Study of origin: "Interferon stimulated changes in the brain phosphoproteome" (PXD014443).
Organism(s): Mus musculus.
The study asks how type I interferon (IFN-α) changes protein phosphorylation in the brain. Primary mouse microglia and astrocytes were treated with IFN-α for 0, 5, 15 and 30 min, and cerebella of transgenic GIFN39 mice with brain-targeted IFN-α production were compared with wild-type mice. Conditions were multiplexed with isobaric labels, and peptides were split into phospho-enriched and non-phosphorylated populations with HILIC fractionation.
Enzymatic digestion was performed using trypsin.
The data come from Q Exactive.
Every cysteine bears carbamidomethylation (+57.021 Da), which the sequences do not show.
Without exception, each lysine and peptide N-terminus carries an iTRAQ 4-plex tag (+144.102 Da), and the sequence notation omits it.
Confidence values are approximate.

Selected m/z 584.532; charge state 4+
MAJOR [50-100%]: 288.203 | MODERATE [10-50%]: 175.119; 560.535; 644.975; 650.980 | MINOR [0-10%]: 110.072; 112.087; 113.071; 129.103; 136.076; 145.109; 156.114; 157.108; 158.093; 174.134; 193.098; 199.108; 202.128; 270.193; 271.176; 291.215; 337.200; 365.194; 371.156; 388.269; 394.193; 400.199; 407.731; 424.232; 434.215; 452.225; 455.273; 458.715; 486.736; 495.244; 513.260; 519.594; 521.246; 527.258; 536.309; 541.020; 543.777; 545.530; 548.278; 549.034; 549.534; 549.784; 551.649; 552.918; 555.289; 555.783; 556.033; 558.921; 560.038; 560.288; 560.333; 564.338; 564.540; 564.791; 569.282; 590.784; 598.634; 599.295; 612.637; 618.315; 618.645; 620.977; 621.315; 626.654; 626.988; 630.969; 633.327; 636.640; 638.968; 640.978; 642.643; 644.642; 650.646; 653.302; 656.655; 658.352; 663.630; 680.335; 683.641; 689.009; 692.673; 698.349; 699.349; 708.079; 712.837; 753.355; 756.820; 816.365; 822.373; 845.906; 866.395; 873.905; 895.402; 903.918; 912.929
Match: GYSSNYRRS(+79.97)PERPTGDLR
Match confidence: confident, 99%
Modified residues: phosphorylation on S9
Elemental formula: C92[13C]3H152N32[15N]O34P
Theoretical neutral mass: 2334.0988 Da
Bonds covered: 11 of 17
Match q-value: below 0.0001
Protein: Zinc finger CCCH domain-containing protein 13 (Zc3h13, E9Q784)
Residues: 69-86
Organism: Mus musculus
Neutral mass: 2334.099 Da
Residues the ladder does not order: S4-N5, S9-E11, P13-D16
Fragment annotation: 112.087 [imm R-NH3]; 136.076 [imm Y]; 145.109 [intact tag]; 157.108 [y1-H2O]; 158.093 [y1-NH3]; 174.134 [a1]; 175.119 [y1]; 199.108 [internal PT]; 202.128 [b1]; 270.193 [y2-H2O]; 271.176 [y2-NH3]; 288.203 [y2]; 337.200 [a2]; 365.194 [b2]; 371.156 [internal PTGD]; 407.731 [y7(2+)]; 424.232 [a3]; 434.215 [b3-H2O]; 452.225 [b3]; 486.736 [b7(2+)]; 521.246 [b4-H2O]; 555.289 [y10-H3PO4(2+)]; 555.783 [b8-H2O(2+)]; 560.038 [parent-H3PO4(4+)]; 560.288 [parent-H3PO4(4+) isotope]; 560.535 [parent-H3PO4(4+) 2nd isotope]; 564.791 [b8(2+)]; 599.295 [b9-H3PO4(2+)]; 653.302 [b5]; 658.352 [y6]; 816.365 [b6]